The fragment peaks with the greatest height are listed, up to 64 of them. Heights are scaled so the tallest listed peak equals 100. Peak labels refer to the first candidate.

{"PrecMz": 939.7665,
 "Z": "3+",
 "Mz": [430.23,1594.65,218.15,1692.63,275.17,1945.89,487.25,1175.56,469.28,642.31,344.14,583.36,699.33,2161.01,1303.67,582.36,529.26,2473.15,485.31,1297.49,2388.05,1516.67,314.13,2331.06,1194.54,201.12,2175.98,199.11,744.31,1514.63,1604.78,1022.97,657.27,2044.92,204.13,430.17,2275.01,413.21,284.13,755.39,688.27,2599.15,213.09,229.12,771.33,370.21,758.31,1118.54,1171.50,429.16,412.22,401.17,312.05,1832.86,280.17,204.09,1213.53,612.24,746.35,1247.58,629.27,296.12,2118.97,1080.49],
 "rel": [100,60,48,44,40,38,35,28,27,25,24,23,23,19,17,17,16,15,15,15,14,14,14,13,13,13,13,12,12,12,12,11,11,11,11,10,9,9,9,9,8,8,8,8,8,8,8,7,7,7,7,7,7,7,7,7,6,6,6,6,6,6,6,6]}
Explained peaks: 218.15 (y2); 430.23 (y4); 642.31 (y6); 755.39 (y7); 1175.56 (y10); 1303.67 (y11); 1604.78 (y13); 1945.89 (y16); 2161.01 (y18); 229.12 (b2); 344.14 (b3); 657.27 (b6); 744.31 (b7); 1213.53 (b11); 1514.63 (b13); 2175.98 (b18); 2388.05 (b20); 1194.54 (b20^2); 412.22 (y4-18); 413.21 (y4-17); 1080.49 (b10-18); 2044.92 (b17-18); 201.12 (a2); 199.11 (int PT); 213.09 (int DP); 284.13 (int PDA); 296.12 (int DPT-18); 314.13 (int DPT); 401.17 (int PTDS); 429.16 (int DDPT); 529.26 (int PTDSK); 746.35 (int PEH(+57.02)IPD); 771.33 (int PEDWDK)
Plausible peptides:
1. IDDPTDSKPEDWDKPEH(+57.02)IPDPDAK [50%]
2. IDDPTDSKPEDWDKPE(+57.02)HIPDPDAK [15%]
3. IDDPTDSKPEDWDK(+57.02)PEHIPDPDAK [5%]
Observed mass: 2816.278 Da

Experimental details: Sample origin: Mus musculus. The sample: strain: NOD; material: pancreatic islets. The proteins were cleaved with trypsin. Instrument = timsTOF. Multiply charged fragments may be listed at their singly charged m/z, since the data were charge-deconvoluted.